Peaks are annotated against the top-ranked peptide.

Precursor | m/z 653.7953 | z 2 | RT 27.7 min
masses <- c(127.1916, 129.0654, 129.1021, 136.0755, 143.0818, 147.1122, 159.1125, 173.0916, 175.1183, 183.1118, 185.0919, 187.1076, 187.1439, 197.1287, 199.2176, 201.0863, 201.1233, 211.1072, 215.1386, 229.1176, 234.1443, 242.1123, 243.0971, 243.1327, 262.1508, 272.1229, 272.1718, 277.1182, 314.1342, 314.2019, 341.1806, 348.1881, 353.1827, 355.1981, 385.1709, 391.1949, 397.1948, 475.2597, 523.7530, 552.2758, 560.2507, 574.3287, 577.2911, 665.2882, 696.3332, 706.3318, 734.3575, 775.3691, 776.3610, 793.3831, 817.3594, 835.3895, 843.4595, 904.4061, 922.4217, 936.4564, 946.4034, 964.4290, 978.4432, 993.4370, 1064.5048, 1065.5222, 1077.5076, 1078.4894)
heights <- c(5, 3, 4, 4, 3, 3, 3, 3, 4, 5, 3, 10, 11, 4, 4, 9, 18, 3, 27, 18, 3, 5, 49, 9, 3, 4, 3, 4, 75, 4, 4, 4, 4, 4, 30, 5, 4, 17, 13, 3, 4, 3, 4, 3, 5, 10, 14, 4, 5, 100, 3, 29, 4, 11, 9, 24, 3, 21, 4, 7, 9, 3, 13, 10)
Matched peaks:
- y1, 147.1122
- y2, 234.1443
- y3, 348.1881
- y5, 552.2758
- y7, 696.3332
- y8, 793.3831
- y8^2, 397.1948
- y9, 922.4217
- y11, 1064.5048
- b2, 243.0971
- b3, 314.1342
- b4, 385.1709
- y1-H2O, 129.1021
- y8-H2O, 775.3691
- y8-NH3, 776.3610
- y9-H2O, 904.4061
- y11-H2O^2, 523.7530
- int. AA, 143.0818
- int. EA-CO, 173.0916
- int. EA, 201.0863
- int. PGS, 242.1123
- int. EAA, 272.1229
Assignment: [Acetyl]-AEAAEPGSGFNSK
ID confidence: 0.90
Formula: C55H83N15O22 | Calculated monoisotopic mass: 1305.5837 Da | Mass error: -5.9 ppm | From protein: Tumor necrosis factor alpha-induced protein 8 (TNFAIP8, A0A2B4SDD2) | Organism: Stylophora pistillata
Probably mixed in: EVIEEESVESR/2 at m/z 653.31, with y1 175.1183, b2 229.1176, y2 262.1508, y3 391.1949, y5 577.2911, y6 706.3318, y9 1077.5076

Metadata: Origin (species): Stylophora pistillata. Conditions of this sample: material: whole body tissue; treatment: seawater pCO2 ~480 ppm (control); time: 62 days; medium: seawater at 28 C; method: Q Exactive HF, label-free. Digest: trypsin. Fragmentation method: HCD.